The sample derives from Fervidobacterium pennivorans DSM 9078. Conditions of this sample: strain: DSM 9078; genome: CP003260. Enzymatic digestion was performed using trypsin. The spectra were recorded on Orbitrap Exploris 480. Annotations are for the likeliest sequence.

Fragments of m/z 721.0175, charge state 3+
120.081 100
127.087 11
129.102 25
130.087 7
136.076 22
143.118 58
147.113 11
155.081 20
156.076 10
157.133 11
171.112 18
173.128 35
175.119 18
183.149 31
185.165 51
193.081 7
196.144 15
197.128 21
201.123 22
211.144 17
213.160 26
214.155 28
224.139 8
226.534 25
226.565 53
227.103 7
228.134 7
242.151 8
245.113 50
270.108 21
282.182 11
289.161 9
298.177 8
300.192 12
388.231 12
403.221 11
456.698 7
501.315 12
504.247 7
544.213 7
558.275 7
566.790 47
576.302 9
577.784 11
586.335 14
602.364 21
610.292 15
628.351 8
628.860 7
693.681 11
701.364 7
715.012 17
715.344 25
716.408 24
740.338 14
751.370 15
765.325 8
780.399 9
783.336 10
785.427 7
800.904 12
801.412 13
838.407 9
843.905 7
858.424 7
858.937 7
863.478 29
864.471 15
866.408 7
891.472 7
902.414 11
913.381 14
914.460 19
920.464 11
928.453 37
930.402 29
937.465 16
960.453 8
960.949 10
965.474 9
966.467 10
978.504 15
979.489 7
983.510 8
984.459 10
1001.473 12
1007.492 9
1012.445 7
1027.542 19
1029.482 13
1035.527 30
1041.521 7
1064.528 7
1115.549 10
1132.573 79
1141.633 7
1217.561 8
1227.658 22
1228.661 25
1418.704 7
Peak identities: none
Leading candidate: unknown
Neutral mass: 2160.031 Da